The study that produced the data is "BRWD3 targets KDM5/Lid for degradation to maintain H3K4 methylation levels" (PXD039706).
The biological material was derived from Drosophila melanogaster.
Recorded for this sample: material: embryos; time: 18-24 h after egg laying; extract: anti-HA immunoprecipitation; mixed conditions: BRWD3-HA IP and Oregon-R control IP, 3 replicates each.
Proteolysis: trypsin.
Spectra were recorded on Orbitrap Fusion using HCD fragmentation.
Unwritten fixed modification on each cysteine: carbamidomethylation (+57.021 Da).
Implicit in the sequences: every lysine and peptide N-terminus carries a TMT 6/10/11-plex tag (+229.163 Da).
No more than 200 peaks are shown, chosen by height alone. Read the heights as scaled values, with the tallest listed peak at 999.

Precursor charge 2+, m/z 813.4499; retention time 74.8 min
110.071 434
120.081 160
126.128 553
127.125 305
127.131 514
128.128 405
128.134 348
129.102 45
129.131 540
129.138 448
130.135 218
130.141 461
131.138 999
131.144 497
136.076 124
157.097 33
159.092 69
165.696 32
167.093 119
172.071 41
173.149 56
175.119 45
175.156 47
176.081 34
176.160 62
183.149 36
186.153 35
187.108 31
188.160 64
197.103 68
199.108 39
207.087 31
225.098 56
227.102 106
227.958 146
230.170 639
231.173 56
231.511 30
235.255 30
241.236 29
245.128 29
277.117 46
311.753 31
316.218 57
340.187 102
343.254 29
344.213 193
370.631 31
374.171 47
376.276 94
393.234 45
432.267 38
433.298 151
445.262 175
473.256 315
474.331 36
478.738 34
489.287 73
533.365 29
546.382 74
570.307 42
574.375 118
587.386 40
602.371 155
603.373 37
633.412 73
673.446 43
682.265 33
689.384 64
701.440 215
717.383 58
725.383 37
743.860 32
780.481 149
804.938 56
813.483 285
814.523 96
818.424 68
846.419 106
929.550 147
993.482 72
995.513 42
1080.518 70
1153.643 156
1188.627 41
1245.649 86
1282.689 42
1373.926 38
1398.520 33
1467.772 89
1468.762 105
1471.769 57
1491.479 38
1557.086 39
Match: NEPFEFSLGK (0.99)
PTMs: only the fixed ones; Molecular formula: C70[13C]8H118N14[15N]2O21; Theoretical neutral mass: 1624.8867 Da; Precursor error: -0.9 ppm; Explained intensity: 66%; Bonds covered: 9 of 9; Protein match: FK506-binding protein 59 (Fkbp59, Q9VL78); Species: Drosophila melanogaster; Neutral mass: 1624.885 Da; Order not fixed by the main ion series: none
Ion assignments: 376.276 y1 | 433.298 y2 | 546.382 y3 | 633.412 y4 | 780.481 y5 | 1153.643 y8 | 1282.689 y9 | 344.213 b1 | 473.256 b2 | 570.307 b3 | 717.383 b4 | 846.419 b5 | 993.482 b6 | 1080.518 b7 | 316.218 a1 | 445.262 a2 | 689.384 a4 | 818.424 a5 | 804.938 parent-NH3 2+ | 374.171 internal-EPF | 120.081 imm F | 230.170 whole tag | 126.128 tag reporter | 127.125 tag reporter | 127.131 tag reporter | 128.128 tag reporter | 128.134 tag reporter | 129.131 tag reporter | 129.138 tag reporter | 130.135 tag reporter | 130.141 tag reporter | 131.138 tag reporter | 131.144 tag reporter | 231.173 whole tag isotope